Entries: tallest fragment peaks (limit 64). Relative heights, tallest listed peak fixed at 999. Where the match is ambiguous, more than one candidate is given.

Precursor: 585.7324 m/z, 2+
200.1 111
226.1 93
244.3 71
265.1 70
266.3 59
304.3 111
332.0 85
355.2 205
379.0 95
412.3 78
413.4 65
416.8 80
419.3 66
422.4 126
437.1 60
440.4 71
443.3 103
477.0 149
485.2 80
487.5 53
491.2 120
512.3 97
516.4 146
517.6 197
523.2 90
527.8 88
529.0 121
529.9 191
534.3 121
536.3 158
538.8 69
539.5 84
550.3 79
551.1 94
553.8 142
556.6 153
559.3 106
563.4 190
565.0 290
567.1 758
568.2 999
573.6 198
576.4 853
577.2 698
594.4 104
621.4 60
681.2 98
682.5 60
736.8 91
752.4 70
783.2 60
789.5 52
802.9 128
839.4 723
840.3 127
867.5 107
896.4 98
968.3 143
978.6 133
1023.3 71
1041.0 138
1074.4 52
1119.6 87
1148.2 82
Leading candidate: DSESAM[Oxidation]ETER [near certain, 99%]
Modified residues: oxidation on M6
Precursor mass error: -0.3 ppm
Matched intensity: 24%
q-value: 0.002
Protein match: Heat shock 70 kDa protein 14 (KP509_02G028700, A0A8T2V7T7)
Position in protein: 517-526
Species: Ceratopteris richardii
Order taken from the database: D1-S2, E7-T8, E9-R10
Peak identities:
200.1 111 none
226.1 93 none
244.3 71 none
265.1 70 none
266.3 59 none
304.3 111 y2
332.0 85 b3
355.2 205 none
379.0 95 none
412.3 78 none
413.4 65 none
416.8 80 none
419.3 66 b4
422.4 126 none
437.1 60 none
440.4 71 none
443.3 103 none
477.0 149 none
485.2 80 none
487.5 53 none
491.2 120 none
512.3 97 none
516.4 146 none
517.6 197 none
523.2 90 none
527.8 88 none
529.0 121 none
529.9 191 none
534.3 121 y4
536.3 158 none
538.8 69 none
539.5 84 none
550.3 79 none
551.1 94 none
553.8 142 none
556.6 153 none
559.3 106 none
563.4 190 none
565.0 290 none
567.1 758 none
568.2 999 none
573.6 198 none
576.4 853 prec-H2O 2+
577.2 698 none
594.4 104 none
621.4 60 none
681.2 98 y5
682.5 60 none
736.8 91 none
752.4 70 y6
783.2 60 none
789.5 52 none
802.9 128 none
839.4 723 y7
840.3 127 y7 isotope
867.5 107 b8
896.4 98 none
968.3 143 y8
978.6 133 none
1023.3 71 none
1041.0 138 none
1074.4 52 none
1119.6 87 none
1148.2 82 none

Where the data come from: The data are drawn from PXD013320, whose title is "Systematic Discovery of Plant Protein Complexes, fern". Material from Ceratopteris richardii was analysed. The sample: run type: fraction series; material: frond extract; extract: native extract, size exclusion chromatography. Proteins were proteolysed with trypsin. Note that the instrument was Orbitrap Fusion. Fragment m/z values are accurate only to about 0.5.